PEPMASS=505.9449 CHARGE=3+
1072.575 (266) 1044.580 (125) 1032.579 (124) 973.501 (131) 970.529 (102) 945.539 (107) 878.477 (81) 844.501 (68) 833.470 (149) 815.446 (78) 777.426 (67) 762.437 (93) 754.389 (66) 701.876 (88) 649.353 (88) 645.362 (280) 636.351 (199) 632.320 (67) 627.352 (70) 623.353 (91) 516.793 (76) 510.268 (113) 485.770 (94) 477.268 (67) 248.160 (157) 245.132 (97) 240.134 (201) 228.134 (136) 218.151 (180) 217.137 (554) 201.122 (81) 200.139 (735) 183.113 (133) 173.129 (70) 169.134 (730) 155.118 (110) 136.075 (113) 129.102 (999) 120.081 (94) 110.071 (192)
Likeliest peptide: LMTTVHAITATQKT, 99%
Chemical formula: C65H114N18O21S | Calculated mass: 1514.8127 Da | Error: +0.1 ppm | Matched intensity: 29% | Bond coverage: 8 of 13 | Species: Homo sapiens | Observed mass: 1514.813 Da | Residues the ladder does not order: T3-V5, T9-A10, T11-Q12, K13-T14
Ions assigned:
- 248.160: y2
- 477.268: y4
- 649.353: y6
- 762.437: y7
- 833.470: y8
- 970.529: y9
- 485.770: y9 2+
- 636.351: y12 2+
- 701.876: y13 2+
- 245.132: b2
- 754.389: b7
- 632.320: y6-NH3
- 627.352: y12-H2O 2+
- 217.137: a2
- 110.071: imm(H)

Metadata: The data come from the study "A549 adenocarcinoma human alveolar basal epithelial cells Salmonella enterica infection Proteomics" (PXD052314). Species in the dataset: Escherichia coli and Homo sapiens. Conditions of this sample: strain: A549; material: cells. Protease: none. MS instrument: Orbitrap Exploris 480 | fragmentation: HCD.